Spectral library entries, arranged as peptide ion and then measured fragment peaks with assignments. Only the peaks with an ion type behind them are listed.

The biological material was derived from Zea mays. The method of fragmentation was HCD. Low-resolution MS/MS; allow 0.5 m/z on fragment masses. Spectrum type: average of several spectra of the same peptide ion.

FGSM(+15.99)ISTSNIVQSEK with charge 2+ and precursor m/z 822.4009
147.16 = 13 (y1)
205.19 = 9 (b2)
274.15 = 18 (b3-H2O)
276.27 = 5 (y2)
292.14 = 19 (b3)
363.21 = 23 (y3)
421.20 = 23 (b4-H2O)
439.23 = 22 (b4)
473.23 = 15 (y4-H2O)
474.28 = 17 (y4-NH3)
491.28 = 26 (y4)
492.31 = 6 (y4 isotope)
503.37 = 6 (y9++)
524.33 = 21 (a5)
534.26 = 5 (b5-H2O)
552.32 = 9 (b5)
590.37 = 29 (y5)
591.40 = 8 (y5 isotope)
639.34 = 5 (b6)
703.47 = 9 (y6)
817.51 = 12 (y7)
904.58 = 26 (y8)
905.52 = 8 (y8 isotope)
1005.59 = 30 (y9)
1006.61 = 10 (y9 isotope)
1074.58 = 7 (y10-H2O)
1092.60 = 100 (y10)
1093.58 = 37 (y10 isotope)
1205.66 = 31 (y11)
1206.67 = 14 (y11 isotope)
Reliability: 99%

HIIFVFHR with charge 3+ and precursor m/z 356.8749
175.13 = 97 (y1)
223.18 = 90 (a2)
233.20 = 9 (b2-H2O)
251.16 = 67 (b2)
294.23 = 10 (y2-H2O)
295.20 = 20 (y2-NH3)
312.25 = 48 (y2)
346.30 = 100 (b3-H2O)
353.30 = 5 (y5++)
364.27 = 50 (b3)
365.37 = 13 (b3 isotope)
442.26 = 10 (y3-NH3)
459.29 = 68 (y3)
460.25 = 15 (y3 isotope)
511.41 = 14 (b4)
512.36 = 5 (b4 isotope)
558.39 = 16 (y4)
559.39 = 5 (y4 isotope)
705.46 = 12 (y5)
706.51 = 6 (y5 isotope)
Reliability: 99%

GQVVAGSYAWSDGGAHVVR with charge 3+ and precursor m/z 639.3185
136.00 = 45 (Imm-Y)
159.18 = 19 (Imm-W)
169.06 = 36 (b2-NH3)
175.16 = 17 (y1)
186.10 = 89 (b2)
274.21 = 14 (y2)
285.22 = 46 (b3)
373.27 = 12 (y3)
510.41 = 24 (y4)
542.39 = 15 (y10++)
577.81 = 12 (y11++ or y17+++)
659.52 = 16 (y12++ or b14-H2O++)
677.44 = 23 (y7-H2O)
678.38 = 10 (y7-H2O isotope)
695.49 = 51 (y7)
696.57 = 13 (y7 isotope)
731.58 = 20 (y14++)
766.98 = 21 (y15++)
810.52 = 28 (y8)
897.54 = 100 (y9)
898.52 = 29 (y9 isotope)
1083.64 = 82 (y10)
1084.58 = 26 (y10 isotope)
1154.64 = 42 (y11)
1155.62 = 12 (y11 isotope)
Reliability: 99%